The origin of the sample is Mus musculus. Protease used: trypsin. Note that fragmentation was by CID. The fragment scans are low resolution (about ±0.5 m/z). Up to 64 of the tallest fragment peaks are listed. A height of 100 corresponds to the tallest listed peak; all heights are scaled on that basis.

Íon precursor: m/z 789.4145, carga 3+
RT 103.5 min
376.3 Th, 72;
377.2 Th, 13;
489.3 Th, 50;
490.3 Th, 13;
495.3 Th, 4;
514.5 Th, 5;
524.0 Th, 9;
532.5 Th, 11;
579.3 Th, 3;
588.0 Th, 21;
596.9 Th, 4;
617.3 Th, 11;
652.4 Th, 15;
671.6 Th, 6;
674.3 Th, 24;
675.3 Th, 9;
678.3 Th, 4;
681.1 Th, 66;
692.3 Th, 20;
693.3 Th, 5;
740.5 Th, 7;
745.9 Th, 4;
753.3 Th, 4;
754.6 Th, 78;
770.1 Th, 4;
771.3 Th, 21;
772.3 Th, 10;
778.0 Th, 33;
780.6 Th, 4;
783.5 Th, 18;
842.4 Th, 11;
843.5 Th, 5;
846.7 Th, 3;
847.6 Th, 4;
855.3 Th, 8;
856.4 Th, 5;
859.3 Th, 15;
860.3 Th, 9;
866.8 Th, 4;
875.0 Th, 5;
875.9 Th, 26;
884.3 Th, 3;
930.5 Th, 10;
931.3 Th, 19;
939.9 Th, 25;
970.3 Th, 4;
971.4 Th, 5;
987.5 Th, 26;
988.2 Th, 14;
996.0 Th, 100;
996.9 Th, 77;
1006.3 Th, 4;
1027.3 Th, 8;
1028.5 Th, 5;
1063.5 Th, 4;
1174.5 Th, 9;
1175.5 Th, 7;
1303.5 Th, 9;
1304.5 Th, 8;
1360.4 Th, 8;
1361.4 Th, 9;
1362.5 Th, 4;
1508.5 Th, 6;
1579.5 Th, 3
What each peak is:
mz,ion
376.3,y1
489.3,y2
617.3,y3
674.3,y4
859.3,y6
1006.3,y7
1063.5,y8
532.5,y8++
596.9,y9++
579.3,b3
692.3,b4
855.3,b5
970.3,b6
1027.3,b7
1174.5,b8
1303.5,b9
652.4,b9++
1360.4,b10
681.1,b10++
754.6,b11++
846.7,b13++
875.9,b14++
939.9,b15++
996.0,b16++
771.3,y5-NH3
842.4,y6-NH3
588.0,b8++ or y9-H2O++
783.5,p-H2O+++
377.2,y1 M+1
490.3,y2 M+1
675.3,y4 M+1
693.3,b4 M+1
772.3,y5-NH3 M+1
843.5,y6-NH3 M+1
856.4,b5 M+1
860.3,y6 M+1
1028.5,b7 M+1
1175.5,b8 M+1
1304.5,b9 M+1
Leading candidate: [TMT6plex]-MFAIYDGFEGFANGQIK[TMT6plex] [0.99]
Modified residues: a TMT 6/10/11-plex tag on the N-terminus and a TMT 6/10/11-plex tag on K17
Monoisotopic mass: 2365.2182 Da
Explained intensity: 73%
Protein: ATP-dependent 6-phosphofructokinase, platelet type (Pfkp, Q9WUA3)
Position in protein: 442-458
Species: Mus musculus
Residues whose order the peaks leave open: M1-A3, A12-N13